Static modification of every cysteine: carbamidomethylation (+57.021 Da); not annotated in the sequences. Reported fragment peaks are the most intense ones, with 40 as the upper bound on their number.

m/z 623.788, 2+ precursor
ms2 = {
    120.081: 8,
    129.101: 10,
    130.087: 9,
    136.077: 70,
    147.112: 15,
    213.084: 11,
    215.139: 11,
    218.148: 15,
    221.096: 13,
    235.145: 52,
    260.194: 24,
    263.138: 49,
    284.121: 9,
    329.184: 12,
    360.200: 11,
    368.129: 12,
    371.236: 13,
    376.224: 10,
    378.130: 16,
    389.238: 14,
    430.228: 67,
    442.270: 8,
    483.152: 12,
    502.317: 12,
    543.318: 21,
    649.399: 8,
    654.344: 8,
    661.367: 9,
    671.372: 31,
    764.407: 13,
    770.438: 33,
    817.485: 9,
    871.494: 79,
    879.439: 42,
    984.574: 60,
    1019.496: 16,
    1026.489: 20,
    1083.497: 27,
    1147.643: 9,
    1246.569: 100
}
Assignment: YGM[Oxidation]DDFLEIK
Match probability: 99%
Mods: oxidation on M3; Bonds covered: 9 of 9; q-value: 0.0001; Measured neutral mass: 1245.561 Da; Order not shown by the fragments: none
Annotation: 147.112 (y_1), 260.194 (y_2), 389.238 (y_3), 502.317 (y_4), 649.399 (y_5), 764.407 (y_6), 879.439 (y_7), 1026.489 (y_8), 1083.497 (y_9), 368.129 (b_3), 483.152 (b_4), 129.101 (y_1-H2O), 130.087 (y_1-NH3), 371.236 (y_3-H2O), 1019.496 (y_9-CH4SO), 378.130 (int DDF), 120.081 (immonium F), 136.077 (immonium Y)
Apparently also in the isolation window: VYITVQLPDAK (2+), giving 218.148 (y_2), 263.138 (b_2), 376.224 (b_3), 430.228 (y_4), 671.372 (y_6), 770.438 (y_7), 984.574 (y_9)

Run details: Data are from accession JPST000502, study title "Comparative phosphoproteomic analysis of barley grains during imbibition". Conditions of this sample: organism: Hordeum vulgare; strain: Golden Promise; material: embryo; extract: phosphopeptide enrichment (HAMMOC, titania). Proteins were cut into peptides with trypsin. MS used: TripleTOF 5600.